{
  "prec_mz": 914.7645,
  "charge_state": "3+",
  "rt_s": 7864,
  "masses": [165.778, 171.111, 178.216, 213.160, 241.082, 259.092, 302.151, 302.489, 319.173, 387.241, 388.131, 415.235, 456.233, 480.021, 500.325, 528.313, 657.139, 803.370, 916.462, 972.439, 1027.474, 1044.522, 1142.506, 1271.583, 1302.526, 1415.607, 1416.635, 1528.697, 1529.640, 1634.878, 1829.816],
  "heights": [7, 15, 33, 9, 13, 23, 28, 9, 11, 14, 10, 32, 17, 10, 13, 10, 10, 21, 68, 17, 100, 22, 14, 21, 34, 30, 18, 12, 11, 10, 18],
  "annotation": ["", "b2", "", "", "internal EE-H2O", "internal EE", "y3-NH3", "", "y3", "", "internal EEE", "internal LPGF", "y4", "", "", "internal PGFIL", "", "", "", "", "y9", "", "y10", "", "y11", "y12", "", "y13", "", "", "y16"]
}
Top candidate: GIEEEEILPGFILC(cam)DPSNLC(cam)HSGR
Chance of being right: 90%
Calculated monoisotopic mass: 2741.2789 Da | Precursor error: -2.6 ppm | Share of listed intensity explained: 56% | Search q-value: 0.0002 | From protein: Eukaryotic peptide chain release factor GTP-binding subunit ERF3B (GSPT2, Q8IYD1) | Position in protein: 497-520 | Taxon: Homo sapiens | Precursor neutral mass: 2741.272 Da

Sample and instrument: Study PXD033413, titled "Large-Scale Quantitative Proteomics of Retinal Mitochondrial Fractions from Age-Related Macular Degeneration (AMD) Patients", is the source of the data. The biological material was derived from Homo sapiens. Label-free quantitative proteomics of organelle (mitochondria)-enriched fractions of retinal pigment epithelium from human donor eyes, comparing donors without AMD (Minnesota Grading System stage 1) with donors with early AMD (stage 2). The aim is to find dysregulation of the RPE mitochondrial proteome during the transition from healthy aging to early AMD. Digestion enzyme: trypsin. Instrument of acquisition: Orbitrap Fusion Lumos.